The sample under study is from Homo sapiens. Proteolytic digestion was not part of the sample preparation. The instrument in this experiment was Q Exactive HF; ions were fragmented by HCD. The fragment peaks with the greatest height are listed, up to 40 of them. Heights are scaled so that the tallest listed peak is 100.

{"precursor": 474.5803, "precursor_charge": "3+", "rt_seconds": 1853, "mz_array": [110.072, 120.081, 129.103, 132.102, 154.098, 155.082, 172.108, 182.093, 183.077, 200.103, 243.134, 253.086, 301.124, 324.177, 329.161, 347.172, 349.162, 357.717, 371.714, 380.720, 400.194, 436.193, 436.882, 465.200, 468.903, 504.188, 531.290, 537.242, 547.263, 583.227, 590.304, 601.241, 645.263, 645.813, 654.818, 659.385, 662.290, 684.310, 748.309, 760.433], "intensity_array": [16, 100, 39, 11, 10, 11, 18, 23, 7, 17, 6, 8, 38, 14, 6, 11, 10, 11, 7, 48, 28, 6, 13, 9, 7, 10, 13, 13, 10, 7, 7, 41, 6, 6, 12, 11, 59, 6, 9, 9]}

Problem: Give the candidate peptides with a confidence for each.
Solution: RENFDTKRNEL (secure, 99%)

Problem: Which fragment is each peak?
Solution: y1 +L = 132.10 | y4 +RNE = 531.29 | y5 +K = 659.39 | y6 +T = 760.43 | y6^2+ = 380.72 | b3 +REN = 400.19 | b4 +F = 547.26 | b5 +D = 662.29 | b10^2+ = 645.81 | y2-18 = 243.13 | y6-18^2+ = 371.71 | b5-17 = 645.26 | p-17^3+ = 468.90 | imm F = 120.08

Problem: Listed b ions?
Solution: b3, b4, b5 and b10.

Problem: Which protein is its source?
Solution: EF-hand calcium-binding domain-containing protein 7 (EFCAB7, A8K855), residues 449 to 459.

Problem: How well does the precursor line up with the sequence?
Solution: That is an error of +9.3 ppm, since the calculated m/z is 474.5759.